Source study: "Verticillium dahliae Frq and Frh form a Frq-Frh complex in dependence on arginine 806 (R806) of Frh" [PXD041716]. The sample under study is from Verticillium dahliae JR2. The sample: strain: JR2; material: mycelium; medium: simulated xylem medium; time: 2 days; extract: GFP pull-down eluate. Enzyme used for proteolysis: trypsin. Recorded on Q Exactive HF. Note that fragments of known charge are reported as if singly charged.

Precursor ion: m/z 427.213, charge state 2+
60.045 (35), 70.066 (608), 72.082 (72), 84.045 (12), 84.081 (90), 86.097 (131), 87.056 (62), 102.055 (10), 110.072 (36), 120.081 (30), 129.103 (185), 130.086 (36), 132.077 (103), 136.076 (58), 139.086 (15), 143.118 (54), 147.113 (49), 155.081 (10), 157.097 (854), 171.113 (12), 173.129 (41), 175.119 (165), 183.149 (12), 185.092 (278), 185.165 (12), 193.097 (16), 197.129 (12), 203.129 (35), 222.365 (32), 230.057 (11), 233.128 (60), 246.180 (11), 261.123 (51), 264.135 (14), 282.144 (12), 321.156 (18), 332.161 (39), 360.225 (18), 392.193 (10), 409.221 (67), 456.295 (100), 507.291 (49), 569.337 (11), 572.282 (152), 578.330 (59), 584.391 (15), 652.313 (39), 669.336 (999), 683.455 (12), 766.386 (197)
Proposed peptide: SPPYAYR
ID confidence: 98%
Calculated monoisotopic mass: 852.4130 Da
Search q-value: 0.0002
Protein: Aminotransferase (BJF96_g9728, A0AA44W8Z7)
Position in protein: 150-156
Organism: Verticillium dahliae
Measured neutral mass: 852.411 Da
Peptide ends: one end was not made by the enzyme
Order taken from the database: A5-Y6
Identified fragments: {"y1": 175.119, "y3": 409.221, "y4": 572.282, "y5": 669.336, "y6": 766.386, "b2": 185.092, "b3": 282.144, "y2-NH3": 321.156, "y3-NH3": 392.193, "y5-NH3": 652.313, "b3-H2O": 264.135, "a1": 60.045, "a2": 157.097, "int(PY-CO)": 233.128, "int(PY)": 261.123, "int(PYA)": 332.161, "immonium P": 70.066, "immonium Y": 136.076}